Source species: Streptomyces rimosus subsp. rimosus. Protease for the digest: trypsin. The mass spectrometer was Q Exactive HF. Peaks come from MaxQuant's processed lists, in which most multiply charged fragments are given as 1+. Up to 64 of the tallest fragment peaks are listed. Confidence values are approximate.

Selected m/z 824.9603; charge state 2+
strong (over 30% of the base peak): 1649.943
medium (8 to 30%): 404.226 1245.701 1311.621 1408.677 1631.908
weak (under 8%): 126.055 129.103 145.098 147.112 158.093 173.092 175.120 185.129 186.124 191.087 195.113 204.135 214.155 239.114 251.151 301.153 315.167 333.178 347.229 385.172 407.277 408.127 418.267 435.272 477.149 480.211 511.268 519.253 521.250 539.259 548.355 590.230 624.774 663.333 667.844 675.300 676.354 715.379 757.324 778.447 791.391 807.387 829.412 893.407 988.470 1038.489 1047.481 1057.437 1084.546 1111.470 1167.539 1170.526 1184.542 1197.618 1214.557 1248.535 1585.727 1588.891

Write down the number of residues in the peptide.
Its length is 15 residues.

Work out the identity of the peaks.
ion	m/z
y1 +R	175.120
y4 +AAS	404.226
y5 +D	519.253
y7 +PV	715.379
y12++	676.354
b2 +IA	185.129
b4 +LH	435.272
b5 +L	548.355
b7 +TE	778.447
b11	1245.701
y1-NH3	158.093
y10-NH3	1084.546
y11-NH3	1197.618
y12-NH3++	667.844
a4	407.277

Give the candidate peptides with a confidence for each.
IALHLTERPVDAASR
Probability correct: 99%
Competing matches: n/a